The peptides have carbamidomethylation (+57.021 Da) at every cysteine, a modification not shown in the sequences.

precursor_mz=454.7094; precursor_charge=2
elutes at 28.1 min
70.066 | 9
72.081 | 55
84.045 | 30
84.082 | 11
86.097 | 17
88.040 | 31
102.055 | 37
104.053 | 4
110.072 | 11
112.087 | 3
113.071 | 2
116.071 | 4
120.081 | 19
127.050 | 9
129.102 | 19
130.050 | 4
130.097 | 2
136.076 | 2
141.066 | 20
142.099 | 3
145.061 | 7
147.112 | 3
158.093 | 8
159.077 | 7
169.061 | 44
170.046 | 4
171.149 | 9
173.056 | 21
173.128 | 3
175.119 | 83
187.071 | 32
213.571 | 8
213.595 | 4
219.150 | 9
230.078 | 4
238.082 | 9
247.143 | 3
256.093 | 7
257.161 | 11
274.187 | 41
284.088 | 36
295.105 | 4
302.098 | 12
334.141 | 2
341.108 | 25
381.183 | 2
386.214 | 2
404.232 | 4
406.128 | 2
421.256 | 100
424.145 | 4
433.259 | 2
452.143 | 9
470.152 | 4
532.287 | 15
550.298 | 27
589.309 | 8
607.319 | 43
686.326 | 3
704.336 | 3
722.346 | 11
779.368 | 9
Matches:
- EGDGEFVR	firm
Elemental formula: C38H57N11O15
Theoretical neutral mass: 907.4036 Da
Precursor mass error: +0.8 ppm
Bond coverage: 7 of 7
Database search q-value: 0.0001
From protein: phosphoenolpyruvate carboxykinase (GTP) (DPMN_174514, A0A9D4E6I1)
Protein's organism: Dreissena polymorpha
Residues whose order the peaks leave open: none
What each peak is:
175.119,y1
274.187,y2
421.256,y3
550.298,y4
607.319,y5
722.346,y6
779.368,y7
187.071,b2
302.098,b3
158.093,y1-17
257.161,y2-17
404.232,y3-17
532.287,y4-18
589.309,y5-18
704.336,y6-18
381.183,y7-18^2
169.061,b2-18
284.088,b3-18
341.108,b4-18
470.152,b5-18
102.055,a1
159.077,a2
145.061,internal-GD-28
173.056,internal-GD
219.150,internal-FV-28
230.078,internal-GDG
247.143,internal-FV
334.141,internal-GEF
72.081,imm(V)
84.045,imm(E-18)
88.040,imm(D)
112.087,imm(R-17)
120.081,imm(F)

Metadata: The biological source of the sample is Dreissena polymorpha. The protein sample was treated with trypsin for digestion. MS instrument: Q Exactive HF.